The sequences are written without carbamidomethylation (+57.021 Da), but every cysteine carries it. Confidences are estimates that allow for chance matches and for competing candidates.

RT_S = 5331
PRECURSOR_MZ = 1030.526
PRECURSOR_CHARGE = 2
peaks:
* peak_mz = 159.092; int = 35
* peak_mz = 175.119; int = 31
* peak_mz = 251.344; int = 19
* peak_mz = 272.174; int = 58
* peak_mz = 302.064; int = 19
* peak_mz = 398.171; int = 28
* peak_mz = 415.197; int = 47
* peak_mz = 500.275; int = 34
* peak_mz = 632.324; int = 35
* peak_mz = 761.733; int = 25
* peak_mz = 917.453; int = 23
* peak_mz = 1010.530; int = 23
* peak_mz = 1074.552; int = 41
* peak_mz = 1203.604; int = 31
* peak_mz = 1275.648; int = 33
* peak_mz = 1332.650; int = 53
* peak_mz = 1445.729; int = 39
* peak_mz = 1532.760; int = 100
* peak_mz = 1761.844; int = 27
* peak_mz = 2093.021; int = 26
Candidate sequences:
- WIDISLEEIESIDQEIK | 90%
Modified residues: none | Monoisotopic mass: 2059.0361 Da | Share of listed intensity explained: 65% | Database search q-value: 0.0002 | Measured neutral mass: 2059.037 Da
Peak annotations:
159.092,imm. W
272.174,a2
415.197,b3
500.275,y4-NH3
632.324,y5
1074.552,y9
1203.604,y10
1332.650,y11
1445.729,y12
1532.760,y13

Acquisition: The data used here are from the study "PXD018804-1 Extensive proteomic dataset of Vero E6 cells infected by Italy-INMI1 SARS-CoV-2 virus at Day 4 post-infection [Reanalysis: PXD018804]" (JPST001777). Recorded for this sample: organism: Chlorocebus sabaeus and SARS-CoV-2; strain: Vero E6 cells; virus isolate Italy-INMI1; material: cells; treatment: SARS-CoV-2 infection; dose: multiplicity of infection 0.01; time: 4 days post-infection. The proteins underwent trypsin digestion. Run on Q Exactive HF.